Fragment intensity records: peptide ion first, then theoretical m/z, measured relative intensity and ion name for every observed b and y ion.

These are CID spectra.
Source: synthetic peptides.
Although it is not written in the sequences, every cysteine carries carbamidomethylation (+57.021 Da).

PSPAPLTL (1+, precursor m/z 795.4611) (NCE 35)
233.150 20 y2
353.182 100 b4
443.286 609 y4
450.235 10 b5
514.324 20 y5
563.319 110 b6
611.376 999 y6
664.366 210 b7
698.408 60 y7

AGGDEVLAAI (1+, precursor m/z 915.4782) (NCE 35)
529.225 40 b6
642.309 170 b7
713.346 400 b8
730.398 10 y7
784.384 999 b9
844.441 10 y9

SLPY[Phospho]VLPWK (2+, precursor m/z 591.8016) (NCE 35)
201.123 10 b2
430.245 40 y3
491.744 999 y7++
543.329 10 y4
753.358 30 b6
982.480 90 y7

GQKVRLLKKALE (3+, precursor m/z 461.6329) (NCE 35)
148.060 40 y1
186.087 50 b2
261.145 30 y2
285.180 30 b5++
332.182 20 y3
341.722 20 b6++
351.231 10 y6++
398.264 40 b7++
407.773 30 y7++
413.251 370 b4
485.824 60 y8++
526.359 180 b9++
535.358 260 y9++
561.877 90 b10++
569.352 10 b5
588.372 60 y5
599.406 999 y10++
618.419 410 b11++
795.520 20 b7
814.540 10 y7

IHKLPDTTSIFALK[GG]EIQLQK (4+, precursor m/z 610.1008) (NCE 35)
235.475 20 b6+++
246.668 10 b4++
251.150 130 b2
258.661 80 y4++
275.171 50 y2
295.195 10 b5++
315.203 30 y5++
331.850 20 b9+++
352.708 260 b6++
371.892 100 y8+++
379.245 70 b3
379.724 20 y6++
388.255 320 y3
395.571 20 y9+++
403.232 40 b7++
418.568 20 b11+++
442.247 50 b12+++
444.594 110 y10+++
453.756 80 b8++
479.942 40 b13+++
482.289 50 y11+++
492.329 140 b4
497.272 100 b9++
500.793 500 y7++
511.300 20 y12+++
516.314 490 y4
544.982 190 y13+++
553.814 430 b10++
557.335 480 y8++
560.654 180 b14+++
578.665 80 y14+++
589.382 160 b5
592.854 320 y9++
603.668 30 b15+++
617.007 20 y15+++
627.348 310 b11++
629.398 420 y5
641.363 120 b16+++
649.358 150 y16+++
662.867 869 b12++
666.388 310 y10++
684.049 230 b17+++
687.053 70 y17+++
704.409 70 b6
719.409 999 b13++
721.744 110 b18+++
722.930 170 y11++
729.751 480 y18+++
758.441 679 y6
764.430 90 b19+++
766.446 330 y12++
775.437 440 y19+++
805.457 40 b7
816.970 130 y13++
840.478 170 b14++
867.493 230 y14++
904.999 140 b15++
906.504 20 b8
925.007 10 y15++
961.541 110 b16++
973.533 100 y16++
993.536 20 b9
1000.579 150 y7
1025.570 150 b17++
1030.075 50 y17++
1082.112 70 b18++
1106.620 40 b10
1113.663 20 y8
1184.700 20 y9

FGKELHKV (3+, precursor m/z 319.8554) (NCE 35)
192.124 40 y3++
205.097 20 b2
231.621 20 b4++
246.181 50 y2
248.666 480 y4++
288.163 10 b5++
333.192 30 b3
356.692 50 b6++
377.235 90 y6++
383.240 130 y3
405.745 999 y7++
420.740 140 b7++
462.235 160 b4
496.324 10 y4
625.367 20 y5